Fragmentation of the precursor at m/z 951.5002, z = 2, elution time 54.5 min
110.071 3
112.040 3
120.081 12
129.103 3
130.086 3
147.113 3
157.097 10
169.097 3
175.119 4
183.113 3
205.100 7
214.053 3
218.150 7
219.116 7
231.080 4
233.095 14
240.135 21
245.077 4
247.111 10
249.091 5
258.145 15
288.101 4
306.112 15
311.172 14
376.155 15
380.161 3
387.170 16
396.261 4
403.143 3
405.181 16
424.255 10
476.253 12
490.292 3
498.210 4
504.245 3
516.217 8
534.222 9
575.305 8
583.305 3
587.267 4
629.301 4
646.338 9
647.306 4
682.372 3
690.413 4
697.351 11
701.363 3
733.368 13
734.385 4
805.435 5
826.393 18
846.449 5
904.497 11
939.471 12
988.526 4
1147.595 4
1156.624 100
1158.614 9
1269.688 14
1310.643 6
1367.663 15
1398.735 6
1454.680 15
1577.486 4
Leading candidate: VGTM[Oxidation]VELPAAALSADEIAK [99%]
PTMs: oxidation on M4
Chemical formula: C82H140N20O29S
Error: +2.2 ppm
Share of listed intensity explained: 63%
Cleavages seen: 13 of 18
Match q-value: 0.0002
Protein match: Pyruvate, phosphate dikinase (TPE_0041, S6A7R4)
Position in protein: 744-762
Observed mass: 1900.986 Da
Peak identities: 147.113 is y1 +K, 218.150 is y2 +A, 575.305 is y5 +DEI, 646.338 is y6 +A, 733.368 is y7 +S, 846.449 is y8 +L, 988.526 is y10 +AA, 1156.624 is y12 +PA, 1269.688 is y13 +L, 1398.735 is y14 +E, 157.097 is b2 +VG, 258.145 is b3 +T, 405.181 is b4 +M[Oxidation], 504.245 is b5 +V, 130.086 is y1-17, 240.135 is b3-18, 387.170 is b4-18, 682.372 is b7-64, 129.103 is a2, 476.253 is a5, 169.097 is internal PA, 219.116 is internal M[Oxidation]V-28, 231.080 is internal TM[Oxidation]-18, 245.077 is internal DE, 247.111 is internal M[Oxidation]V, 249.091 is internal TM[Oxidation], 288.101 is internal GTM[Oxidation]-18, 306.112 is internal GTM[Oxidation], 311.172 is internal PAAA, 376.155 is internal M[Oxidation]VE, 403.143 is internal SADE, 424.255 is internal PAAAL

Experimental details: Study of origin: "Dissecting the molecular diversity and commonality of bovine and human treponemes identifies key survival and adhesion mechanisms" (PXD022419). Sample conditions: organism: Treponema pedis; material: cell pellet. Enzymatic digestion was performed using trypsin. Instrument for these spectra: Q Exactive.